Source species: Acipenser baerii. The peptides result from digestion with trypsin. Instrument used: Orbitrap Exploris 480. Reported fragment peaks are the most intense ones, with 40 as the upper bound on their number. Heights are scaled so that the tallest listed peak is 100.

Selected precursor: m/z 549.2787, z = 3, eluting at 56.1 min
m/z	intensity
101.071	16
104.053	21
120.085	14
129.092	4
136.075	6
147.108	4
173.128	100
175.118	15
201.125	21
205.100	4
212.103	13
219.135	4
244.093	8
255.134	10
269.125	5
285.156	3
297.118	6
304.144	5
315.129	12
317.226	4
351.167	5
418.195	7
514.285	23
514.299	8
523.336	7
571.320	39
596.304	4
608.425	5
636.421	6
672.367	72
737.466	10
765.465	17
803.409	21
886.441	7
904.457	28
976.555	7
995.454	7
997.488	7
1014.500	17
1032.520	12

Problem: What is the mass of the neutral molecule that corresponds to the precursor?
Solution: It is 1644.814 Da, since (m/z − 1.00728) × 3 gives that value.

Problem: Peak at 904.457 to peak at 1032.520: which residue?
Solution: That is a gap of 128.063, so it matches glutamine (Q) (residue mass 128.059).

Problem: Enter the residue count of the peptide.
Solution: The peptide has 15 residues.

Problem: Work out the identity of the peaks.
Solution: 175.118 [y1 +R] | 514.299 [y4 +PLE] | 571.320 [y5 +G] | 672.367 [y6 +T] | 803.409 [y7 +M] | 904.457 [y8 +T] | 1032.520 [y9 +Q] | 201.125 [b2 +SI] | 886.441 [y8-H2O] | 1014.500 [y9-H2O] | 596.304 [b6-H2O] | 173.128 [a2] | 244.093 [int(EN)] | 285.156 [int(NAV)] | 297.118 [int(ENA-H2O)] | 315.129 [int(ENA)] | 101.071 [immonium Q] | 104.053 [immonium M]

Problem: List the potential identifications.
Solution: SIENAVQTMTGPLER
Reliability: 0.99
Also possible: none

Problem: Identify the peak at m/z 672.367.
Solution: m/z 672.367 is identified as y6, representing the last 6 residues (TGPLER), charge 1+.

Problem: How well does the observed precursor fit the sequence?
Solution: Computed m/z 549.2786, giving +0.1 ppm error.

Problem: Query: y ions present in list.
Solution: y1, y4, y5, y6, y7, y8 and y9.